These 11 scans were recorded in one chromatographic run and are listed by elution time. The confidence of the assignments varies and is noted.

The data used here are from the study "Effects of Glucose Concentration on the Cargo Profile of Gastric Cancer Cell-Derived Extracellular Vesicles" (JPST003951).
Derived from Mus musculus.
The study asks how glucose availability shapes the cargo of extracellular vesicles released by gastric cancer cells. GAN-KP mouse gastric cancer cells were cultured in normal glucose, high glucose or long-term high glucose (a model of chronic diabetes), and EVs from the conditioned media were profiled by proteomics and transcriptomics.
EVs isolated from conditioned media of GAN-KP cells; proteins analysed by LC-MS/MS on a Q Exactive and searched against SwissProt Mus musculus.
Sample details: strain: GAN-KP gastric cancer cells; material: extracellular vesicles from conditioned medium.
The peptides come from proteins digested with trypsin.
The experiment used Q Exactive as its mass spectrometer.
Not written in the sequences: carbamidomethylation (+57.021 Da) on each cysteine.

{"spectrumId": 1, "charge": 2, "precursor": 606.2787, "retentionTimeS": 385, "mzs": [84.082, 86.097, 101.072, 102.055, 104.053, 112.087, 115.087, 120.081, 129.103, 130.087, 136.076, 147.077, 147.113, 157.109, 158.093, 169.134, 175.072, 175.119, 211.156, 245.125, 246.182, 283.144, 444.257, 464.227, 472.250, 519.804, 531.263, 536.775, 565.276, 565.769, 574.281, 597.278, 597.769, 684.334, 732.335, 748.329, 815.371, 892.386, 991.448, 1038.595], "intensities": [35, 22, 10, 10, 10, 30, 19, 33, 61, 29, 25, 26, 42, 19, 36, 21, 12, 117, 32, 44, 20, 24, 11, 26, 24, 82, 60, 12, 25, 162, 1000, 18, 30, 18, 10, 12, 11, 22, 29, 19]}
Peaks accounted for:
- y1 +R, 175.12
- y4 +MAS, 464.23
- b4, 472.25
- b6 +M(ox)E, 748.33
- y1-H2O, 157.11
- y1-NH3, 158.09
- y2-NH3, 245.13
- y8-CH4SO, 892.39
- y9-CH4SO, 991.45
- b6-CH4SO, 684.33
- b7-CH4SO, 815.37
- a4, 444.26
- precursor-CH4SO^2, 574.28
- precursor-H2O^2, 597.28
- precursor-NH3^2, 597.77
- immonium E, 102.06
- immonium M, 104.05
- immonium R-NH3, 112.09
Leading candidate: RVSEM(ox)EMASR
Estimated probability: 85%
Also possible: none found
Monoisotopic mass: 1210.5434 Da | Explained intensity: 65% | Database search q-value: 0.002 | Measured neutral mass: 1210.543 Da

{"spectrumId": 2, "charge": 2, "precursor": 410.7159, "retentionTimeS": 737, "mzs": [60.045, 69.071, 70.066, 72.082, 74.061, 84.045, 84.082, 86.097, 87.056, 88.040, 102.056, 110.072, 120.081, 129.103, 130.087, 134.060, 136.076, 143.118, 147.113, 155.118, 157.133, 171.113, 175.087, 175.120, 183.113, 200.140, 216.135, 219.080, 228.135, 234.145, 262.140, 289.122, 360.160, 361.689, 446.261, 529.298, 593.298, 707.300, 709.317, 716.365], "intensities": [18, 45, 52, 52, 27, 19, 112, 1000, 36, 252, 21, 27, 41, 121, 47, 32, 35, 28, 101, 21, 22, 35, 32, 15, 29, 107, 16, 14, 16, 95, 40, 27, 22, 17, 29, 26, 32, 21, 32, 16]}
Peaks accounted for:
- y1 +K, 147.11
- y2 +D, 262.14
- y4 +AL, 446.26
- y5 +M(ox), 593.30
- b2 +NL, 228.14
- y1-H2O, 129.10
- y1-NH3, 130.09
- y5-CH4SO, 529.30
- a1, 87.06
- a2, 200.14
- int M(ox)A, 219.08
- immonium K-NH3, 84.08
- immonium L/I, 86.10
- immonium D, 88.04
Leading candidate: NLM(ox)ALDK
Estimated probability: 95%
Also possible: none found
Monoisotopic mass: 819.4160 Da | Explained intensity: 71% | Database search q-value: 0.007 | Measured neutral mass: 819.417 Da

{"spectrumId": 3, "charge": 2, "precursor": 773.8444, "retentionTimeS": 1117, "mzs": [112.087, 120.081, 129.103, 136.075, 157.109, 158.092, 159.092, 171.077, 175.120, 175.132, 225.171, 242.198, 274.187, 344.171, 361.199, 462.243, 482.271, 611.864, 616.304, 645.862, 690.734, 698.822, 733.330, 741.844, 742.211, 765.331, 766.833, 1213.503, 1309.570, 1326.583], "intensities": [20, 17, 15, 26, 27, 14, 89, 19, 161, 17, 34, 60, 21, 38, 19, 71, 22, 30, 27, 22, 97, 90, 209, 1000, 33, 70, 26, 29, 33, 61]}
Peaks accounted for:
- y1 +R, 175.12
- y2 +W, 361.20
- y3 +T, 462.24
- y1-H2O, 157.11
- y1-NH3, 158.09
- y2-NH3, 344.17
- y10-CH4SO, 1326.58
- b4-CH4SO, 482.27
- a2, 242.20
- precursor-CH4SO^2, 741.84
- precursor-NH3^2, 765.33
- immonium R-NH3, 112.09
- immonium Y, 136.08
- immonium W, 159.09
Leading candidate: RLM(ox)ESYCETWR
Estimated probability: 90%
Also possible: none found
Monoisotopic mass: 1545.6704 Da | Explained intensity: 70% | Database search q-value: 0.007 | Measured neutral mass: 1545.674 Da

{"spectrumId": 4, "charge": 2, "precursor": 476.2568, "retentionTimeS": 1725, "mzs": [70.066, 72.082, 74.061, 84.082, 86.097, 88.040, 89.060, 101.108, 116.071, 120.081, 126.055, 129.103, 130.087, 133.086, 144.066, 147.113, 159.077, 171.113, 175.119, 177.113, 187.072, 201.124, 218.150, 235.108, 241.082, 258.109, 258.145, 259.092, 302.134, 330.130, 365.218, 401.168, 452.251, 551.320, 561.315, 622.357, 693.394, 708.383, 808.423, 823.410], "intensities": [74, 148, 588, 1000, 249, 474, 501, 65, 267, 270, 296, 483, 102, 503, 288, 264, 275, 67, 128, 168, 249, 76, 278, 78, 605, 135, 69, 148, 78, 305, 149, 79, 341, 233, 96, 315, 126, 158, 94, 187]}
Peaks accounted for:
- y1 +R, 175.12
- y4 +WSI, 561.32
- y5 +F, 708.38
- y6 +D, 823.41
- a1, 101.11
- immonium K-NH3, 84.08
- immonium L/I, 86.10
- immonium D, 88.04
- immonium F, 120.08
Leading candidate: KDFWSIR
Estimated probability: 90%
Also possible: none found
Monoisotopic mass: 950.4974 Da | Explained intensity: 26% | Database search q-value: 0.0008 | Measured neutral mass: 950.499 Da

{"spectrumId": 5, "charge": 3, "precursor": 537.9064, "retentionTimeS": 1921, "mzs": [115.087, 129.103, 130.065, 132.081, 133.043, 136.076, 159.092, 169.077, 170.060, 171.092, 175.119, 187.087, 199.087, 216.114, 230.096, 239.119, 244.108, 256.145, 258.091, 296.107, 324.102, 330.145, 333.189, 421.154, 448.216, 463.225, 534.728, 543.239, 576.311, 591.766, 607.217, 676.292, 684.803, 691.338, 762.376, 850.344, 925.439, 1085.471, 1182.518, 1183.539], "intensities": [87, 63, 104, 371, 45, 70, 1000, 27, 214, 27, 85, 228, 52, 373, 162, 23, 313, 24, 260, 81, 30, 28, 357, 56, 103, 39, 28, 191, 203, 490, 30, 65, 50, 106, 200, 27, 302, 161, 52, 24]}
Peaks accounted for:
- y1 +R, 175.12
- y3 +GT, 333.19
- y4 +D, 448.22
- y5 +K, 576.31
- y6 +D, 691.34
- y7 +A, 762.38
- y8 +Y, 925.44
- y8^2, 463.23
- y9 +C, 1085.47
- y9^2, 543.24
- y10 +P, 1182.52
- y10^2, 591.77
- y11^2 +W, 684.80
- b2 +GW, 244.11
- b6, 850.34
- y9-NH3^2, 534.73
- y11-NH3^2, 676.29
- a2, 216.11
- int PC-CO, 230.10
- int PC, 258.09
- int CY-CO, 296.11
- int CY, 324.10
- int PCY, 421.15
- int PCYAD, 607.22
- immonium C(cam), 133.04
- immonium Y, 136.08
- immonium W, 159.09
Leading candidate: GWWPCYADKDGTR
Estimated probability: 98%
Also possible: none found
Monoisotopic mass: 1610.6936 Da | Explained intensity: 79% | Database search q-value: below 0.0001 | Measured neutral mass: 1610.697 Da

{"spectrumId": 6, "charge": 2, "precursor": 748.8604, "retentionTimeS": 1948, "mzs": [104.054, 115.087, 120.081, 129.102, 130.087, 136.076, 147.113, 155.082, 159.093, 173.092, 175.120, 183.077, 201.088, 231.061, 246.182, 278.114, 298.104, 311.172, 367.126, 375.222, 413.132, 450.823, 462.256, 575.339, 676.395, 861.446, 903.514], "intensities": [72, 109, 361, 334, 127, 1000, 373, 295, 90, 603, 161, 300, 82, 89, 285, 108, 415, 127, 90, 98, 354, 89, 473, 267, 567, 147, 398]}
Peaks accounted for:
- y1 +K, 147.11
- y2 +V, 246.18
- y3 +E, 375.22
- y4 +S, 462.26
- y5 +I, 575.34
- y6 +T, 676.40
- y8 +NL, 903.51
- b2 +EA, 201.09
- y1-H2O, 129.10
- y1-NH3, 130.09
- b2-H2O, 183.08
- b3-H2O, 298.10
- b4-H2O, 413.13
- a2, 173.09
- int DD, 231.06
- int YN, 278.11
- immonium Y, 136.08
Leading candidate: EADDYNLTISEVK
Estimated probability: 99%
Also possible: none found
Monoisotopic mass: 1495.7042 Da | Explained intensity: 79% | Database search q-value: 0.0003 | Measured neutral mass: 1495.706 Da

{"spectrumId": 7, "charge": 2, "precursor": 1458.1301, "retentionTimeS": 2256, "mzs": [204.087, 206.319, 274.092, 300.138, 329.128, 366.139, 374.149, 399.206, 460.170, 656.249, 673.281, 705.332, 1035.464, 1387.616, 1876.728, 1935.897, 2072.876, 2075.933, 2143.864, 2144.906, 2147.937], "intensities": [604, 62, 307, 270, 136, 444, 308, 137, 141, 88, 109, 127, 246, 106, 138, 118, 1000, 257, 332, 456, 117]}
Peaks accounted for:
- y5, 705.33
- y8 +SNE, 1035.46
- y16, 1876.73
- y18 +PV, 2072.88
- y19 +A, 2143.86
- b3 +NVC, 374.15
- b6 +PAM, 673.28
- b6-NH3, 656.25
- int PAM, 300.14
- int CPA, 329.13
- int PAMV, 399.21
- int CPAM, 460.17
Leading candidate: NVCPAMVAPVCGSDASTYSNECELQR
Estimated probability: 90%
Also possible: none found
Monoisotopic mass: 2914.2354 Da | Explained intensity: 55% | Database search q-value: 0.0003 | Measured neutral mass: 2914.246 Da

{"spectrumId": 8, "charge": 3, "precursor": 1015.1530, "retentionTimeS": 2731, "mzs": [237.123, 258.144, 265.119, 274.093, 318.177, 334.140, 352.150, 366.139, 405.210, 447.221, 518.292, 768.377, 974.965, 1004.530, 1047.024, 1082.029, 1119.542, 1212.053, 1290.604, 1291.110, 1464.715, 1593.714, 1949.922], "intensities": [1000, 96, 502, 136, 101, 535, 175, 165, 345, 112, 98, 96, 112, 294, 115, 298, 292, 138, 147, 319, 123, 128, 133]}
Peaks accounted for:
- y3 +GNK, 318.18
- y4 +S, 405.21
- y5 +L, 518.29
- y10, 1004.53
- y11 +D, 1119.54
- y14 +GCK, 1464.72
- y15 +E, 1593.71
- y19^2, 974.97
- y24^2, 1212.05
- b2 +TY, 265.12
- b3 +S, 352.15
- b3-H2O, 334.14
- b4-H2O, 447.22
- a2, 237.12
- int SIG, 258.14
Leading candidate: TYSIGVCTAAAGLGQEGCKDGGVCLLSGNK
Estimated probability: 90%
Also possible: none found
Monoisotopic mass: 3042.4209 Da | Explained intensity: 74% | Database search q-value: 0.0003 | Measured neutral mass: 3042.437 Da

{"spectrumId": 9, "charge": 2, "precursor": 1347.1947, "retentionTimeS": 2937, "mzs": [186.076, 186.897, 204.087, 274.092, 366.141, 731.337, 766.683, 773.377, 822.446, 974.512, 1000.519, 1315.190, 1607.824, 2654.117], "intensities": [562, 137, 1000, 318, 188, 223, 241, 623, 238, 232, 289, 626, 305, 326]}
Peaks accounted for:
- y8, 822.45
- b7, 773.38
- b9 +NL, 1000.52
- precursor-CH4SO^2, 1315.19
Leading candidate: TGPM(ox)KEINLSPDSSSVIVSGLM(ox)VATK
Estimated probability: 60%
Also possible: none found
Measured neutral mass: 2692.375 Da

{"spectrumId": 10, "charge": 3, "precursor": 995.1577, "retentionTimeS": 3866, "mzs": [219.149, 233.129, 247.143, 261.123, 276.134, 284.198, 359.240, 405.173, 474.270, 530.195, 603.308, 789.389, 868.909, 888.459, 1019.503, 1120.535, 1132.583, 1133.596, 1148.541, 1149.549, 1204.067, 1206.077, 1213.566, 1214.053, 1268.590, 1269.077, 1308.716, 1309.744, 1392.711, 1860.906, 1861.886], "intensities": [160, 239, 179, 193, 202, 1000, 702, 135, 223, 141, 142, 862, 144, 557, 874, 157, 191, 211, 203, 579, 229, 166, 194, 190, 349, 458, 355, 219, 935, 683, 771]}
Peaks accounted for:
- y3 +LAR, 359.24
- y4 +D, 474.27
- y5 +E, 603.31
- y6 +W, 789.39
- y7 +V, 888.46
- y8 +M, 1019.50
- y9 +I, 1132.58
- y11 +PY, 1392.71
- y15, 1860.91
- y20^2, 1148.54
- b3 +AIV, 284.20
- y21-H2O^2, 1204.07
- y22-NH3^2, 1268.59
- int VF-CO, 219.15
- int PY-CO, 233.13
- int VF, 247.14
- int PY, 261.12
- int FQ, 276.13
- y9 13C, 1133.60
Leading candidate: AIVFQEGPGSHPDQQPYIMVWEDLAR
Estimated probability: 90%
Also possible: none found
Monoisotopic mass: 2982.4334 Da | Explained intensity: 70% | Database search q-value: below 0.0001 | Measured neutral mass: 2982.451 Da

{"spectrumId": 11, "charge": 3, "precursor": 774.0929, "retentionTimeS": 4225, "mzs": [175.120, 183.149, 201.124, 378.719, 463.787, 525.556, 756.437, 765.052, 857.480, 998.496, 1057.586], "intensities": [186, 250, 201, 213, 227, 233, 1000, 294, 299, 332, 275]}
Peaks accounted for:
- y1 +R, 175.12
- y7, 756.44
- y7^2, 378.72
- y8 +T, 857.48
- y10 +SL, 1057.59
- b2 +VT, 201.12
Leading candidate: VTGLEPGISYVFSLTPIQSGVR
Estimated probability: 60%
Also possible: none found
Measured neutral mass: 2319.257 Da